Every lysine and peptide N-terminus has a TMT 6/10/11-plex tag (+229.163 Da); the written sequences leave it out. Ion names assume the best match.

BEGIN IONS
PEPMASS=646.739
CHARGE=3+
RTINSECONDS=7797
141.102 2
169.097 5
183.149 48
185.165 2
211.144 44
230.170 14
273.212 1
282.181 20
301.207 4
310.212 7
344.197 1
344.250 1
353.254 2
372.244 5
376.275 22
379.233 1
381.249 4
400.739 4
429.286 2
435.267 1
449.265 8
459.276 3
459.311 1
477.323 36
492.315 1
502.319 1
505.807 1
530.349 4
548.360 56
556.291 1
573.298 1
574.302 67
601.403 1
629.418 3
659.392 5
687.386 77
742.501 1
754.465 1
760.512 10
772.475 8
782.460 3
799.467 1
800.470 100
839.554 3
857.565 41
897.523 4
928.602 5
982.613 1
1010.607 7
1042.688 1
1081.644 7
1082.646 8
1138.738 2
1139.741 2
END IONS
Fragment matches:
376.275  y(1)
477.323  y(2)
548.360  y(3)
760.512  y(5)
857.565  y(6)
429.286  y(6)^2
928.602  y(7)
1138.738  y(9)
301.207  b(1)
372.244  b(2)
459.276  b(3)
574.302  b(4)
687.386  b(5)
800.470  b(6)
897.523  b(7)
1010.607  b(8)
1081.644  b(9)
459.311  y(2)-18
530.349  y(3)-18
629.418  y(4)-18
742.501  y(5)-18
839.554  y(6)-18
556.291  b(4)-18
782.460  b(6)-18
273.212  a(1)
344.250  a(2)
659.392  a(5)
772.475  a(6)
982.613  a(8)
141.102  int(AP-28)
169.097  int(AP)
183.149  int(LP-28)
211.144  int(LP)
282.181  int(PIA)
310.212  int(PLV)
379.233  int(PIAP)
381.249  int(APLV)
492.315  int(PIAPL)
230.170  whole tag
1082.646  b(9) M+1
1139.741  y(9) M+1
Sequences that fit:
- AASDLLPIAPLVATK - confident
Molecular formula: C84[13C]8H158N18[15N]2O24; Protein match: Axotactin (axo, M9PE65); Position in protein: 416-430; Species: Drosophila melanogaster; Order not shown by the fragments: L11-V12

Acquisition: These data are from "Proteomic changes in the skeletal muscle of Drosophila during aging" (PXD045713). Species: Drosophila melanogaster. Recorded for this sample: run type: fraction series; strain: w1118; material: thorax (skeletal muscle), male; mixed conditions: age 1 week and 8 weeks; fraction: 7. enzyme=trypsin. Instrument = Orbitrap Fusion; fragmentation = HCD.